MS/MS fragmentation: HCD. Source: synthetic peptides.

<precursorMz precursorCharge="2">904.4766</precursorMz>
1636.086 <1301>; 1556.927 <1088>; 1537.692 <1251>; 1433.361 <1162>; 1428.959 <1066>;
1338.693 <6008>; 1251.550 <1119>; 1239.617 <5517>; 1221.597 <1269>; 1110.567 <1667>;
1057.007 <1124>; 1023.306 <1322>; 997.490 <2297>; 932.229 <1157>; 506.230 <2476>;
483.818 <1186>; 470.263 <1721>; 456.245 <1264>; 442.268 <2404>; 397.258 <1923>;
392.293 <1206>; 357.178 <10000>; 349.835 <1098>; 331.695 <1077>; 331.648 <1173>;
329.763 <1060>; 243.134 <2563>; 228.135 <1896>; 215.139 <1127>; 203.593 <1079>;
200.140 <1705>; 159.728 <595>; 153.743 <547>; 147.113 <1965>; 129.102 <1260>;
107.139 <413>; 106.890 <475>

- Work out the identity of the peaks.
  129.102 is y(1)-H2O+; 147.113 is y(1)+; 200.140 is int(NI-CO); 215.139 is a(2)+; 228.135 is int(NI); 243.134 is b(2)+; 357.178 is b(3)+; 397.258 is y(3)+; 442.268 is a(4)+; 456.245 is int(ENIV); 470.263 is b(4)+; 997.490 is y(8)+; 1110.567 is y(9)+; 1221.597 is y(10)-H2O+; 1239.617 is y(10)+; 1338.693 is y(11)+

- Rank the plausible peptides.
  LENIVELEQDLDHLK 0.99

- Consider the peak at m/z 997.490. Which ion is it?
  At m/z 997.490: y(8)+, corresponding to the last 8 residues (EQDLDHLK), charge 1+.